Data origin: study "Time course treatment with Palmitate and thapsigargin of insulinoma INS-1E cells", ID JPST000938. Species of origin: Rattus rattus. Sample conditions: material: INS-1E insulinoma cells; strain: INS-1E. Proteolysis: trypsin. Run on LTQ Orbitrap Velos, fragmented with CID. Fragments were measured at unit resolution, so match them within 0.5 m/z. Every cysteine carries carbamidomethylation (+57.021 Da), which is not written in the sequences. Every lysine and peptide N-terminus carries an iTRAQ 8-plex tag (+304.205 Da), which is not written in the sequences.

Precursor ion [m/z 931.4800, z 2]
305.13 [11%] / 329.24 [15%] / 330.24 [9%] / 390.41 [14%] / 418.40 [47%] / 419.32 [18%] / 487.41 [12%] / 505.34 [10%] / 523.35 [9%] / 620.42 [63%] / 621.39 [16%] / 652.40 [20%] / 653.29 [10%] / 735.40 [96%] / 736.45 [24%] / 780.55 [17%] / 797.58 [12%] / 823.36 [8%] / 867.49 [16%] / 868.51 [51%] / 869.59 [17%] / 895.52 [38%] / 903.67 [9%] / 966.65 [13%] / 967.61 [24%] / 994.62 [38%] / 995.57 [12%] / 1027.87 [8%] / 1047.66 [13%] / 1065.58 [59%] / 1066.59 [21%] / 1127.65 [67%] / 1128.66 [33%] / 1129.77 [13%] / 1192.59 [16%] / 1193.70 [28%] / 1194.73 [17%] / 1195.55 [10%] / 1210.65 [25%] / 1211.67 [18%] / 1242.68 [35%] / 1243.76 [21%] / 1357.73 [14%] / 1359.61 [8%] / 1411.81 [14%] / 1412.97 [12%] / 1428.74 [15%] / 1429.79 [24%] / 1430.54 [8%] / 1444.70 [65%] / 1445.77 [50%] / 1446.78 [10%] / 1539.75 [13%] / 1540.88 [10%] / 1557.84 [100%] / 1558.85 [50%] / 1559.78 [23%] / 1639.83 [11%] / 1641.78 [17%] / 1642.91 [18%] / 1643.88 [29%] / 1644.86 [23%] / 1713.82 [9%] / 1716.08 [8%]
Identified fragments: 797.58: y3 | 868.51: y4 | 967.61: y5 | 1127.65: y6 | 1242.68: y7 | 1357.73: y8 | 1444.70: y9 | 418.40: b1 | 505.34: b2 | 620.42: b3 | 735.40: b4 | 895.52: b5 | 994.62: b6 | 1065.58: b7 | 1193.70: b8 | 1411.81: b9 | 652.40: y2-NH3 | 780.55: y3-NH3 | 487.41: b2-H2O | 1047.66: b7-H2O | 390.41: a1 | 867.49: a5 | 419.32: b1 13C | 621.39: b3 13C | 653.29: y2-NH3 13C | 736.45: b4 13C | 869.59: y4 13C | 995.57: b6 13C | 1066.59: b7 13C | 1128.66: y6 13C | 1194.73: b8 13C | 1243.76: y7 13C | 1412.97: b9 13C | 1445.77: y9 13C
Assignment: ISDDCVAQW[Dioxidation]K (fairly high, 90%)
PTMs: dioxidation on W9 | Chemical formula: C66[13C]14H128N20[15N]2O26S | Precursor error: -2.5 ppm | Matched intensity: 65% | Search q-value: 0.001